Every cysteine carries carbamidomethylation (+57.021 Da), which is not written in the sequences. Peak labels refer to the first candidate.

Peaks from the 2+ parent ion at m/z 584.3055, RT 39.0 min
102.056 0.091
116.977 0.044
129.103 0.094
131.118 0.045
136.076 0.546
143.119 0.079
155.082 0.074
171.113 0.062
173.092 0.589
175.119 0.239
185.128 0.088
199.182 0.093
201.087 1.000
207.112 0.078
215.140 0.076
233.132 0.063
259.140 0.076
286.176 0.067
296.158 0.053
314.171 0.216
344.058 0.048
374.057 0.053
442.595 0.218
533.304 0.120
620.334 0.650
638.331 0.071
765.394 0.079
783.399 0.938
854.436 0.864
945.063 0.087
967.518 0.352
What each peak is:
175.12	y1
533.30	y5
620.33	y6
783.40	y7
854.44	y8
967.52	y9
201.09	b2
314.17	b3
259.14	y2-NH3
765.39	y7-H2O
296.16	b3-H2O
173.09	a2
286.18	a3
185.13	internal-LA
215.14	internal-LT
102.06	imm(E)
136.08	imm(Y)
Interpretation: AELAYSGSLTR (confidence 0.99)
Precursor error: +2.8 ppm
Matched intensity: 84%
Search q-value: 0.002
Measured neutral mass: 1166.596 Da
Order not fixed by the main ion series: A1-E2, G7-T10

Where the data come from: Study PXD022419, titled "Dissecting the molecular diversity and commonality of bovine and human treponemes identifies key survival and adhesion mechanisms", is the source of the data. Sample conditions: material: cell pellet. Digestion enzyme: trypsin. Note that the instrument was Q Exactive.